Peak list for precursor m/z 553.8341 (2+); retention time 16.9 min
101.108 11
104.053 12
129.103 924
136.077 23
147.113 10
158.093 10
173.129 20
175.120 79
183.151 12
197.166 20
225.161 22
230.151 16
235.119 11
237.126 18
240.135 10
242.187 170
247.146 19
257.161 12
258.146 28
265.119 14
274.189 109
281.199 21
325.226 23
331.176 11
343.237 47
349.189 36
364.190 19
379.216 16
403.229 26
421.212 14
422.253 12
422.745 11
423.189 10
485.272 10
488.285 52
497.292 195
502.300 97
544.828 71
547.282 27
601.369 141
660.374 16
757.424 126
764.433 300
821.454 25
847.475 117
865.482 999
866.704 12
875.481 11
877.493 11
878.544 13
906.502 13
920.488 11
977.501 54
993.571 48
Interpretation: IKTYVVEVR, confident
Modified residues: none
Precursor mass error: +3.7 ppm
Bond coverage: 8 of 8
Peaks accounted for: imm K at 101.108 | imm Y at 136.077 | y1-NH3 at 158.093 | y1 at 175.120 | b2-NH3 at 225.161 | KT internal at 230.151 | TY-CO internal at 237.126 | b2 at 242.187 | y2-NH3 at 257.161 | TY internal at 265.119 | y2 at 274.189 | b3-H2O at 325.226 | b3 at 343.237 | TYV internal at 364.190 | y3 at 403.229 | y4-NH3 at 485.272 | b4-H2O at 488.285 | y8++ at 497.292 | y4 at 502.300 | parent-H2O++ at 544.828 | y5 at 601.369 | y6 at 764.433 | y7-H2O at 847.475 | y7 at 865.482 | y8 at 993.571
Another precursor seems to contribute: KGYPISGLDR [z=2] - b3 at 349.189 | y5 at 547.282 | y6 at 660.374 | y7 at 757.424 | y8 at 920.488

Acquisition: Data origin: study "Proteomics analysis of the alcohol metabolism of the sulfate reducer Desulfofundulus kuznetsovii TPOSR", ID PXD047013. In terms of species, the sample is from Desulfofundulus sp. TPOSR. Peptides were generated by digestion with trypsin. Which instrument and fragmentation? Orbitrap Exploris 480 and HCD.